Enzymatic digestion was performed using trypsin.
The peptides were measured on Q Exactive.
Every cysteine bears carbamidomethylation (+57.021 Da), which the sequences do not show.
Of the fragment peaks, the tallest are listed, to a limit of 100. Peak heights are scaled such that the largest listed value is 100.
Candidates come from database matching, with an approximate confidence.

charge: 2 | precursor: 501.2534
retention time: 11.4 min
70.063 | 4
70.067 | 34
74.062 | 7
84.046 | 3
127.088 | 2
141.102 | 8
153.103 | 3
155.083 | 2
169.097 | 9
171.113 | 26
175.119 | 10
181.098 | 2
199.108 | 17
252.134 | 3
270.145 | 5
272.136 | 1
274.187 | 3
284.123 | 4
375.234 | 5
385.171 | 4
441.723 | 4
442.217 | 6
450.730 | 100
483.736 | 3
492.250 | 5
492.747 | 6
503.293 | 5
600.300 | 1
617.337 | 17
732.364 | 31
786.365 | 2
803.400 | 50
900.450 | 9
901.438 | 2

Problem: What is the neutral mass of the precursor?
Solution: It comes to 1000.492 Da, via (m/z − 1.00728) × 2.

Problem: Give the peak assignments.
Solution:
mz,ion
450.730,y8++
803.400,y7
70.067,Imm-P
732.364,y6
171.113,a2
617.337,y5
199.108,b2
175.119,y1
900.450,y8
169.097,int PA
141.102,int PA-CO
442.217,y8-NH3++
492.747,prec-H2O++ isotope
503.293,y4
492.250,prec-H2O++
375.234,y3
270.145,b3
385.171,b4
441.723,y8-H2O++
284.123,int PAD
252.134,b3-H2O
274.187,y2
181.098,b2-H2O

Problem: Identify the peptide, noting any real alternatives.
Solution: TPADNQTVR
How sure: 99%
Alternative assignments: none found